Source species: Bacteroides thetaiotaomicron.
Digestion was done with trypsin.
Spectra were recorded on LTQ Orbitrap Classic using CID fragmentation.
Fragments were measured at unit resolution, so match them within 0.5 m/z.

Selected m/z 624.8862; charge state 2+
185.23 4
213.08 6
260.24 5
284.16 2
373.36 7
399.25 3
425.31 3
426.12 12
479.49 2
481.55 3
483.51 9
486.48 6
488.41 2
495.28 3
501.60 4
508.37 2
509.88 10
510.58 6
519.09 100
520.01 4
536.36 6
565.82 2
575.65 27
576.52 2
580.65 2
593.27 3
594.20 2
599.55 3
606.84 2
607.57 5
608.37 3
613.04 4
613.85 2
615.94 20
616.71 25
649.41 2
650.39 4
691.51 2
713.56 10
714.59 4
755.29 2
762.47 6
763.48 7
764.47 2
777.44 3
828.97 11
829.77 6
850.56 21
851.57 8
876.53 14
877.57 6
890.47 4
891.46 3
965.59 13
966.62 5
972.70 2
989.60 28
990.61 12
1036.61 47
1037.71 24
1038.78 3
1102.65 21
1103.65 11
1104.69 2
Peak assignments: {"y2 +IK": 260.24, "y3 +L": 373.36, "y4 +L": 486.48, "y5 +L": 599.55, "y6 +N": 713.56, "y7 +H": 850.56, "y7^2+": 426.12, "y8 +D": 965.59, "y8^2+": 483.51, "y9 +A": 1036.61, "y9^2+": 519.09, "y10^2+ +I": 575.65, "b2 +VI": 213.08, "b3 +A": 284.16, "b4 +D": 399.25, "b5 +H": 536.36, "b6 +N": 650.39, "b7 +L": 763.48, "b8 +L": 876.53, "b9 +L": 989.60, "b10 +I": 1102.65, "y9-H2O^2+": 509.88, "a2": 185.23, "prec-H2O^2+": 615.94, "prec-NH3^2+": 616.71, "y6 M+1": 714.59, "b7 M+1": 764.47, "y7 M+1": 851.57, "b8 M+1": 877.57, "y8 M+1": 966.62, "b9 M+1": 990.61, "y9 M+1": 1037.71, "b10 M+1": 1103.65}
Plausible peptides: {"VIADHNLLLIK": "99%"}
PTMs: none
Formula: C58H101N15O15
Theoretical neutral mass: 1247.7602 Da
Intensity explained: 82%
Backbone bonds with an ion: 10 of 10
Taxon: Bacteroides thetaiotaomicron
Stretches of unproven order: none